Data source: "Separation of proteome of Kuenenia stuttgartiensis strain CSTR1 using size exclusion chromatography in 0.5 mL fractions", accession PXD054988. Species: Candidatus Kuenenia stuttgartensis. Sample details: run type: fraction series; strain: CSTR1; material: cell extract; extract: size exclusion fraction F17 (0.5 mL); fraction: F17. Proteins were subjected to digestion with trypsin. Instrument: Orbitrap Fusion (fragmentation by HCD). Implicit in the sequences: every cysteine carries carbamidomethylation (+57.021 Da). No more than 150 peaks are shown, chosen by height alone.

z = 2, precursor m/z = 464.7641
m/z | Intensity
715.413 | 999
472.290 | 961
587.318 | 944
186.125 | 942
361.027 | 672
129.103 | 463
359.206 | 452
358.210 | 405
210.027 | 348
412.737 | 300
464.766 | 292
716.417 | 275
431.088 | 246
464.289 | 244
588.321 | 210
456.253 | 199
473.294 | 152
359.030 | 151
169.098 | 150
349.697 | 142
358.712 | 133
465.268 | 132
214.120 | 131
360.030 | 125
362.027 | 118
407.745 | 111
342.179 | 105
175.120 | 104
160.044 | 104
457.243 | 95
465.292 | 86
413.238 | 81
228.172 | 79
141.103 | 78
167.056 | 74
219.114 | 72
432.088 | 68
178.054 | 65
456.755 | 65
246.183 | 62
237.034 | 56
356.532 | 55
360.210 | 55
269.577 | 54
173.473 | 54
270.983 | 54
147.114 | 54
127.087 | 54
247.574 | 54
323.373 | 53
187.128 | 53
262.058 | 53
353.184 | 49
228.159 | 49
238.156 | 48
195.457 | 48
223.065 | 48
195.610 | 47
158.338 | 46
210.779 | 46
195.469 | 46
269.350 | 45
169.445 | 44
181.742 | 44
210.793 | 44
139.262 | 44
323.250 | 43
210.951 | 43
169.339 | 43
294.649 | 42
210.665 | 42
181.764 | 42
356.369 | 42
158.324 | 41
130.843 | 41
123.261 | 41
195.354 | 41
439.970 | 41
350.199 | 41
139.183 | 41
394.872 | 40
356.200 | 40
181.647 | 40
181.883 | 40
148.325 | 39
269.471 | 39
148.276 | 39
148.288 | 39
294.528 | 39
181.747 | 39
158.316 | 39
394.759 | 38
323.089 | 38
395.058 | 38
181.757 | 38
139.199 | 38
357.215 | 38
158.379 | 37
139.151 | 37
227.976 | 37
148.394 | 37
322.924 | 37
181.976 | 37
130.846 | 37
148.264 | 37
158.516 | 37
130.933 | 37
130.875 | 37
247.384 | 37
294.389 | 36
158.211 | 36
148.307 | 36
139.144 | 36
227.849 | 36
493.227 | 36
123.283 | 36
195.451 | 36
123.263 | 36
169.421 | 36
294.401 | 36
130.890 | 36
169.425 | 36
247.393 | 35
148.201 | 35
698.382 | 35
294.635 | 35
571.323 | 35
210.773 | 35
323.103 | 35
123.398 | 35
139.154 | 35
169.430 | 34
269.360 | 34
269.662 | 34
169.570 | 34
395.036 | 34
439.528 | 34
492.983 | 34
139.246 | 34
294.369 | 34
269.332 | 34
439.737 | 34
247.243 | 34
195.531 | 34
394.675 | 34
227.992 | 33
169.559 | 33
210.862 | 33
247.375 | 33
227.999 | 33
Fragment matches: 175.120 -> y1, 359.206 -> y3, 472.290 -> y4, 587.318 -> y5, 715.413 -> y6, 358.210 -> y6 2+, 407.745 -> y7 2+, 214.120 -> b2, 457.243 -> b4, 342.179 -> y3-NH3, 698.382 -> y6-NH3, 349.697 -> y6-NH3 2+, 186.125 -> a2, 456.253 -> precursor-NH3 2+, 464.766 -> precursor 2+, 228.172 -> VK internal, 357.215 -> KDI internal, 187.128 -> a2 M+1, 350.199 -> y6-NH3 2+ M+1, 358.712 -> y6 2+ M+1, 360.210 -> y3 M+1, 456.755 -> precursor-NH3 2+ M+1, 465.268 -> precursor 2+ M+1, 473.294 -> y4 M+1, 588.321 -> y5 M+1, 716.417 -> y6 M+1
Best match: NVKDIPSR [0.99]
Molecular formula: C39H69N13O13; Calculated mass: 927.5138 Da; Precursor error: -0.1 ppm; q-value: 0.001; Protein: Adenylosuccinate synthetase (purA, Q1PYE7); Precursor neutral mass: 927.514 Da; Order taken from the database: P6-S7